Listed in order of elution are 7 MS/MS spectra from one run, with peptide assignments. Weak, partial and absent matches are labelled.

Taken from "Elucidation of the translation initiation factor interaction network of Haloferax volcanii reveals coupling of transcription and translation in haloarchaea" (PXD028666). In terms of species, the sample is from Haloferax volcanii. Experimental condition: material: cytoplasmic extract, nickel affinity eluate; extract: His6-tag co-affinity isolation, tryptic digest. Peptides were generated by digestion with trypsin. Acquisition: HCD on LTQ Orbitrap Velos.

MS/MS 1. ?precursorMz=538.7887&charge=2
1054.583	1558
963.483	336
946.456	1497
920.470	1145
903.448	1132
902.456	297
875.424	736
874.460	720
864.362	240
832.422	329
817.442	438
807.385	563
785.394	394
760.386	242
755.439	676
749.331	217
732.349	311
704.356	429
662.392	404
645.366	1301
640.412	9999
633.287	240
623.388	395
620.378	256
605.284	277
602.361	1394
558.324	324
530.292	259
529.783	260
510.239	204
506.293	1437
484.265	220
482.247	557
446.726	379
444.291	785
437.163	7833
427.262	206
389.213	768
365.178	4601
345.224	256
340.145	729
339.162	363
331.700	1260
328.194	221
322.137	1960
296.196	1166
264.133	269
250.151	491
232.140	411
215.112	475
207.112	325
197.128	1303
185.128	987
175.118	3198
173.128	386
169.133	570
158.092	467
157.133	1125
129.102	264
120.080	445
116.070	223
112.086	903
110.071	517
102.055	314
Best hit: IADDPVVLGR plus a sodium ion in place of a proton (+21.982 Da), site not determined, 90%
Protein's organism: Haloferax volcanii; Observed mass: 1075.563 Da
Labelled peaks: 112.086 -> Imm-R-NH3, 157.133 -> a(2), 158.092 -> y(1)-NH3, 169.133 -> int(PV-CO), 175.118 -> y(1), 185.128 -> b(2), 197.128 -> int(PV), 215.112 -> y(2)-NH3, 232.140 -> y(2), 296.196 -> int(PVV), 322.137 -> b(3), 328.194 -> y(3)-NH3, 345.224 -> y(3), 427.262 -> y(4)-NH3, 437.163 -> b(4), 444.291 -> y(4), 446.726 -> y(8)++, 482.247 -> y(9)++, 529.783 -> p-H2O++, 623.388 -> y(6)-NH3, 633.287 -> b(6), 640.412 -> y(6), 704.356 -> a(7), 732.349 -> b(7), 755.439 -> y(7), 874.460 -> a(9), 875.424 -> y(8)-NH3, 902.456 -> b(9), 946.456 -> y(9)-NH3, 963.483 -> y(9)

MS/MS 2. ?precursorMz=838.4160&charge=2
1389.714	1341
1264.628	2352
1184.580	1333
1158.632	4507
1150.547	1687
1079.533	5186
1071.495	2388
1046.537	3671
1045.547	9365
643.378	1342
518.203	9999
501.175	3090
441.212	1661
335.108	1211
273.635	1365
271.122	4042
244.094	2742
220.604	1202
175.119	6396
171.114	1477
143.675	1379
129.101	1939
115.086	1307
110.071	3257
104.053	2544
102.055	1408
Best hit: MRDDLPGSAQIVMSR, 90%
PTMs: none; Monoisotopic mass: 1674.8182 Da; Intensity explained: 58%; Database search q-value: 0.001; Protein's organism: Haloferax volcanii; Observed mass: 1674.817 Da; Peptide ends: one end was not made by the enzyme
Labelled peaks: 104.053 -> Imm-M, 175.119 -> y(1), 271.122 -> b(2)-NH3, 441.212 -> int(PGSAQ), 501.175 -> b(4)-NH3, 518.203 -> b(4), 1045.547 -> y(10), 1071.495 -> b(10), 1158.632 -> y(11), 1184.580 -> b(11)

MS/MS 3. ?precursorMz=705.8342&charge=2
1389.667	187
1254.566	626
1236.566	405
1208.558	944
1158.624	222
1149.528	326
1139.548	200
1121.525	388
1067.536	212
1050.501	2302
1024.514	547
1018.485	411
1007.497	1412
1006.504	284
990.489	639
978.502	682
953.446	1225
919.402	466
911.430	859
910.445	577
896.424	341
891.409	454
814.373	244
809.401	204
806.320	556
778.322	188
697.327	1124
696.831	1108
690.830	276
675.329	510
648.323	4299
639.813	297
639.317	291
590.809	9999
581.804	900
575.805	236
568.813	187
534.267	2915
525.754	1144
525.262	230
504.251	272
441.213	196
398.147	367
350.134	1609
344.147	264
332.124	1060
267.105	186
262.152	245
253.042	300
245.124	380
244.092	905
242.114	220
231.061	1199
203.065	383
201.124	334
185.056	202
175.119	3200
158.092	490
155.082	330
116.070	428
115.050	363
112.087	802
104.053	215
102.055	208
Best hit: unidentified
Observed mass: 1409.654 Da

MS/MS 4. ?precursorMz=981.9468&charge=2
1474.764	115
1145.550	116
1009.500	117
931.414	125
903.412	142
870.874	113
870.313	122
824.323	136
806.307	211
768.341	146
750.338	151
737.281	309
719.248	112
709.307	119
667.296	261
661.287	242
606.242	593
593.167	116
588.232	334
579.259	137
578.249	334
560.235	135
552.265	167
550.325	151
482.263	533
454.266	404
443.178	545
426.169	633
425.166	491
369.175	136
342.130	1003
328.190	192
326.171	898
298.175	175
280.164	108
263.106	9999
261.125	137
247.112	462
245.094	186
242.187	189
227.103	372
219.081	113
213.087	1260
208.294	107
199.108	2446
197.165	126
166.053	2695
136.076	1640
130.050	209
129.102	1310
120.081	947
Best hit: LKPDIPEDTYMSFYPM[Oxidation], 85% / other, 15%
PTMs: oxidation on M16; Monoisotopic mass: 1961.8791 Da; Intensity explained: 78%; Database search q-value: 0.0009; Observed mass: 1961.879 Da; Peptide ends: one end was not made by the enzyme
Labelled peaks: 120.081 -> Imm-F, 136.076 -> Imm-Y, 166.053 -> y(1), 199.108 -> y(2)-CH4SO, 213.087 -> int(PD), 219.081 -> int(MS), 227.103 -> int(PE), 242.187 -> b(2), 245.094 -> y(2)-H2O, 261.125 -> int(YP), 263.106 -> y(2), 326.171 -> int(PDI), 342.130 -> int(PED), 426.169 -> y(3), 443.178 -> int(PEDT), 454.266 -> b(4), 550.325 -> b(5)-NH3, 552.265 -> int(PDIPE), 606.242 -> int(PEDTY), 667.296 -> int(PDIPED), 737.281 -> int(PEDTYM)

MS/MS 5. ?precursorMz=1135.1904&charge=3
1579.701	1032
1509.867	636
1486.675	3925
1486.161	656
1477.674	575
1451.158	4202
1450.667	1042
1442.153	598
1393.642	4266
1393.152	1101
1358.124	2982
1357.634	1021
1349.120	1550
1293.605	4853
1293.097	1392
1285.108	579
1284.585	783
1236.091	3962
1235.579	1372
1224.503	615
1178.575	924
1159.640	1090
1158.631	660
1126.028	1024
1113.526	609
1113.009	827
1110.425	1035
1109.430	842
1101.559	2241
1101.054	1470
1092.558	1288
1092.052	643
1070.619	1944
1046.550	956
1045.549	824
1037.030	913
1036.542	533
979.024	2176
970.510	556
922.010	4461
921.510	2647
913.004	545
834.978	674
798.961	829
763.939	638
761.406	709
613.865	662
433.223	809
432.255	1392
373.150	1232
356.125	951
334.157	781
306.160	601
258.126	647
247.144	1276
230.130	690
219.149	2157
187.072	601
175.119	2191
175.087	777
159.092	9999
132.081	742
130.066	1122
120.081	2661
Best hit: VFWADAEDDGD[Dehydrated]EDDSSAAGIERPLVVTESVAR, 40% / VFWADAEDD[Dehydrated]GDEDDSSAAGIERPLVVTESVAR, 40% / VFWADAEDDGDE[Dehydrated]DDSSAAGIERPLVVTESVAR, 5% / other, 15%
Localization is not certain.
Observed mass: 3402.549 Da
Labelled peaks for the leading candidate: 120.081 -> Imm-F, 159.092 -> Imm-W, 175.119 -> y(1), 187.072 -> int(AD), 219.149 -> a(2), 230.130 -> int(WA-CO), 247.144 -> b(2), 258.126 -> int(WA), 306.160 -> int(FW-CO), 334.157 -> int(FW), 373.150 -> int(WAD), 432.255 -> y(4), 433.223 -> b(3), 613.865 -> y(11)++, 761.406 -> y(7), 798.961 -> y(15)++, 913.004 -> y(18)-NH3++, 921.510 -> y(18)++, 922.010 -> y(18)++ M+1, 970.510 -> y(19)-NH3++, 979.024 -> y(19)++, 1036.542 -> y(20)++, 1070.619 -> y(10), 1092.052 -> y(21)-H2O++, 1092.558 -> y(21)-NH3++, 1101.054 -> y(21)++, 1101.559 -> y(21)++ M+1, 1235.579 -> y(24)++, 1284.585 -> y(25)-NH3++, 1293.097 -> y(25)++, 1349.120 -> y(26)-NH3++, 1357.634 -> y(26)++, 1393.152 -> y(27)++, 1442.153 -> y(28)-NH3++, 1450.667 -> y(28)++, 1477.674 -> b(28)-H2O++, 1486.161 -> y(29)++, 1486.675 -> b(28)++, 1579.701 -> b(30)++

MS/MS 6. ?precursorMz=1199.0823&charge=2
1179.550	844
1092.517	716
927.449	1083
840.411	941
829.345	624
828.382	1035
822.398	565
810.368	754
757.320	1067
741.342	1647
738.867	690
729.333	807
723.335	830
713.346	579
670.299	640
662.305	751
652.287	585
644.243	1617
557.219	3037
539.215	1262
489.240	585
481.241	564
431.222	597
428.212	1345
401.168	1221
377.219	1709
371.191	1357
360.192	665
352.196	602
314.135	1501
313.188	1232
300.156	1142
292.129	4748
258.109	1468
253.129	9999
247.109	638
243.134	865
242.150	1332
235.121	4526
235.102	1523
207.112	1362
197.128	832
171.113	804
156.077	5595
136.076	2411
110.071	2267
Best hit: YAGLAGELESAGVSPTDAGDLAVPH, 80% / other, 20%
Observed mass: 2396.150 Da
Labelled peaks: 110.071 -> Imm-H, 136.076 -> Imm-Y, 156.077 -> y(1), 171.113 -> int(GL), 197.128 -> int(VP), 207.112 -> a(2), 235.102 -> b(2), 242.150 -> int(AGL), 243.134 -> int(EL), 253.129 -> y(2), 258.109 -> int(AGE), 292.129 -> b(3), 300.156 -> int(GEL), 314.135 -> int(PTD), 352.196 -> y(3), 371.191 -> int(LAGE), 557.219 -> int(PTDAGD), 662.305 -> b(7), 1092.517 -> y(11), 1179.550 -> y(12)

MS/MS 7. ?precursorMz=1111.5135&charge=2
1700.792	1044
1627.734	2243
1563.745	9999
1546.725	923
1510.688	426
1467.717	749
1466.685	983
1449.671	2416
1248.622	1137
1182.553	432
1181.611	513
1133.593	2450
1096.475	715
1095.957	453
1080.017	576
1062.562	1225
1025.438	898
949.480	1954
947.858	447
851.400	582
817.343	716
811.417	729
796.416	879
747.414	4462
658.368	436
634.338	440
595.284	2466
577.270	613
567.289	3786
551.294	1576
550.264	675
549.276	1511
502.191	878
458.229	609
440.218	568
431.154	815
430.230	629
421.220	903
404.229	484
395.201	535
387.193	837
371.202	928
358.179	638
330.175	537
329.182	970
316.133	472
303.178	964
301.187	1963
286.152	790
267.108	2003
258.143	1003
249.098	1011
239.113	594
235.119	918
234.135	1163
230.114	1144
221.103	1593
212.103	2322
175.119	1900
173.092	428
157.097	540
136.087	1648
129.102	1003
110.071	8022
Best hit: ATGVEHPW[Dioxidation]DAISDLM[Oxidation]FTQR, 85% / other, 15%
PTMs: dioxidation on W8 and oxidation on M15; Monoisotopic mass: 2221.0110 Da; Intensity explained: 68%; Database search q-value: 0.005; Observed mass: 2221.012 Da
Labelled peaks: 110.071 -> Imm-H, 173.092 -> b(2), 175.119 -> y(1), 212.103 -> b(3)-H2O, 230.114 -> b(3), 258.143 -> int(TGV), 286.152 -> y(2)-NH3, 301.187 -> a(4), 303.178 -> y(2), 329.182 -> b(4), 387.193 -> y(3)-NH3, 404.229 -> y(3), 430.230 -> a(5), 431.154 -> int(PW[Dioxidation]D), 440.218 -> b(5)-H2O, 458.229 -> b(5), 502.191 -> int(PW[Dioxidation]DA), 551.294 -> y(4), 567.289 -> a(6), 577.270 -> b(6)-H2O, 595.284 -> b(6), 747.414 -> y(6)-CH4SO, 811.417 -> y(6), 949.480 -> y(8)-CH4SO, 1025.438 -> b(9), 1062.562 -> y(9)-CH4SO, 1096.475 -> b(10), 1133.593 -> y(10)-CH4SO, 1248.622 -> y(11)-CH4SO, 1466.685 -> y(12)-CH4SO, 1563.745 -> y(13)-CH4SO, 1627.734 -> y(13)